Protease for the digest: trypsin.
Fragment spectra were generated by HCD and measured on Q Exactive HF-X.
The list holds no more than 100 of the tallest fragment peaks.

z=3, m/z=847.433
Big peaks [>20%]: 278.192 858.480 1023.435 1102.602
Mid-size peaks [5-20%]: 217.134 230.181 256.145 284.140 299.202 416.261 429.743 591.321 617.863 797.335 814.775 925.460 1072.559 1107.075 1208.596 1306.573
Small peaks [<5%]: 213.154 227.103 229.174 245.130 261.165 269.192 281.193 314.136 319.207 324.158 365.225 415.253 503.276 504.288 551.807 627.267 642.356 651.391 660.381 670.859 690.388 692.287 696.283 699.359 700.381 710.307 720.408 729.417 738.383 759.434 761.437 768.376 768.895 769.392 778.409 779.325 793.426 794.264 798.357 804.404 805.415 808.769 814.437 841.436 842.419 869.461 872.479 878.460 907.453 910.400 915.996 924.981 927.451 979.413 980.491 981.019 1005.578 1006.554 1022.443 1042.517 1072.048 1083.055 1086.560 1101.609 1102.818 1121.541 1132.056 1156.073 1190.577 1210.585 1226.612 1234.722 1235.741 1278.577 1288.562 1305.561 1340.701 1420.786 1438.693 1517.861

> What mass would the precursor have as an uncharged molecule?
From (m/z − 1.00728) × 3 we get 2539.277 Da.

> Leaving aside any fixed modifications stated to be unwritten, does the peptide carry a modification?
Yes, the peptide carries a SILAC label on K1, phosphorylation on S3, a SILAC label on K12 and a heavy SILAC label on R22.

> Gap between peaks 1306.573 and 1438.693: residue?
The gap comes to 132.120. The residue that fits is lysine (K) with a SILAC label, residue mass 132.120.

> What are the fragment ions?
213.154 is b2-NH3, 217.134 is int(PF-CO), 227.103 is int(PE), 230.181 is b2, 245.130 is int(PF), 256.145 is int(PW-CO), 261.165 is y2-NH3, 278.192 is y2, 284.140 is int(PW), 299.202 is b3-H3PO4, 314.136 is int(PSE), 319.207 is int(WK(+4)), 324.158 is int(PEP), 416.261 is int(PWK(+4)), 429.743 is y8^2, 503.276 is y9^2, 504.288 is y4, 551.807 is y10^2, 591.321 is y5, 617.863 is y11^2, 627.267 is int(PSESPE), 642.356 is int(PEPWK(+4)), 660.381 is int(PWK(+4)PF), 670.859 is b12-H3PO4^2, 690.388 is y6, 699.359 is b7-H3PO4, 710.307 is b6, 759.434 is y13^2, 768.376 is b13^2, 779.325 is b7-H2O, 797.335 is b7, 814.775 is prec-H3PO4^3, 841.436 is prec-H2O^3, 858.480 is y8, 872.479 is y15^2, 915.996 is y16^2, 925.460 is b9-H3PO4, 1023.435 is b9, 1072.559 is y19^2, 1083.055 is b20-H3PO4^2, 1102.602 is y10, 1107.075 is y20-H3PO4^2, 1132.056 is b20^2, 1208.596 is b11-H3PO4, 1234.722 is y11, 1278.577 is a11, 1288.562 is b11-H2O, 1306.573 is b11, 1340.701 is b12-H3PO4, 1420.786 is y12, 1438.693 is b12, 1517.861 is y13

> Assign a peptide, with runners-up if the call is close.
#1 K(+4)PS(ph)PSESPEPWK(+4)PFPAVSPEPR(+6) | 0.98